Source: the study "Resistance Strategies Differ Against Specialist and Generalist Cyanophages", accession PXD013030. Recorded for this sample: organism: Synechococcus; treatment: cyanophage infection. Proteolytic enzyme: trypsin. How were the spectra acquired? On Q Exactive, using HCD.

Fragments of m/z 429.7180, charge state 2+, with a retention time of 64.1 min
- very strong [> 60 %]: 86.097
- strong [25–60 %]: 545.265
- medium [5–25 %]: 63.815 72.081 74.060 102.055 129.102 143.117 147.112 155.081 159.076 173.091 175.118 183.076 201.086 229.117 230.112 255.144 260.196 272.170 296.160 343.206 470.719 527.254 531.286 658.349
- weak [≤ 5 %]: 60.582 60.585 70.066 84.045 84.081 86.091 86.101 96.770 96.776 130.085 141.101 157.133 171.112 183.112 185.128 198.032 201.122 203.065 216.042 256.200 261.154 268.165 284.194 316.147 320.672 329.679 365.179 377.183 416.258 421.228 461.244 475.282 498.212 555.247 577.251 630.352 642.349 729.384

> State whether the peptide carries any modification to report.
No modifications to list.

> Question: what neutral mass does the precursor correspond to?
The calculation (m/z − 1.00728) × 2 returns 857.421 Da.

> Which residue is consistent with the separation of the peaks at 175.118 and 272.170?
Here the gap is 97.052, a match for proline (P) with its residue mass of 97.053.

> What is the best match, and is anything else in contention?
EALDSAPR
Assignment confidence: secure, 99%

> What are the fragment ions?
70.066: Imm-P | 84.045: Imm-E-H2O | 86.097: Imm-L/I | 102.055: a1 | 157.133: internal AL-CO | 159.076: internal SA | 173.091: a2 | 175.118: y1 | 183.076: b2-H2O | 185.128: internal AL | 201.086: b2 | 201.122: internal LD-CO | 203.065: internal DS | 229.117: internal LD | 255.144: y2-NH3 | 272.170: y2 | 296.160: b3-H2O | 316.147: internal LDS | 320.672: y6-H2O²⁺ | 329.679: y6²⁺ | 343.206: y3 | 498.212: b5-H2O | 527.254: y5-H2O | 545.265: y5 | 658.349: y6 | 729.384: y7

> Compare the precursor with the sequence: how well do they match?
The calculated m/z is 429.7194, so the error is -3.3 ppm.

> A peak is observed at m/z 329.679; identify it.
The signal at m/z 329.679 corresponds to y6²⁺, namely the last 6 residues (LDSAPR), charge 2+.

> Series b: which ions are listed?
b2.